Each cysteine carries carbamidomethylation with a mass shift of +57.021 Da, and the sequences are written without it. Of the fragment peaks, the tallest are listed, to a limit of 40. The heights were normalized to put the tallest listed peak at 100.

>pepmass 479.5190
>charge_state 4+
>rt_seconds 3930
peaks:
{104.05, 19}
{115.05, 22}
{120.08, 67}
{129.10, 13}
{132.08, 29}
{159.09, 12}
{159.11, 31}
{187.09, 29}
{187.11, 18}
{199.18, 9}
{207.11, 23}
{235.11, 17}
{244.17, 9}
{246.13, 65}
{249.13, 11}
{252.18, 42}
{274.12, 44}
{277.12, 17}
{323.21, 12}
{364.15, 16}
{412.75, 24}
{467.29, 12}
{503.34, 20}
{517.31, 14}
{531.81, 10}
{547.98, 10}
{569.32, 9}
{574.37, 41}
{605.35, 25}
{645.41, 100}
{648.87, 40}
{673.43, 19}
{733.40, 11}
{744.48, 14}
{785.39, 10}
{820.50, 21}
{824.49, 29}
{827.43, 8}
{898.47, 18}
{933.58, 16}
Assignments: 503.34 -> y4+; 574.37 -> y5+; 645.41 -> y6+; 323.21 -> y6++; 744.48 -> y7+; 547.98 -> y15+++; 274.12 -> b2+; 129.10 -> y1-H2O+; 246.13 -> a2+; 159.09 -> imm W
Sequence: SWINEKDINAVAASLRK, 90%
Modifications: none | Share of listed intensity explained: 35% | Backbone bonds with an ion: 5 of 16 | Protein match: eIF5-mimic protein 2 (BZW1, Q7L1Q6) | Position in protein: 192-208 | Organism: Homo sapiens | Order taken from the database: S1-W2, I3-A10, S14-K17

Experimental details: Organism(s): Homo sapiens. Digestion of the proteins employed trypsin. The spectra were recorded with HCD fragmentation.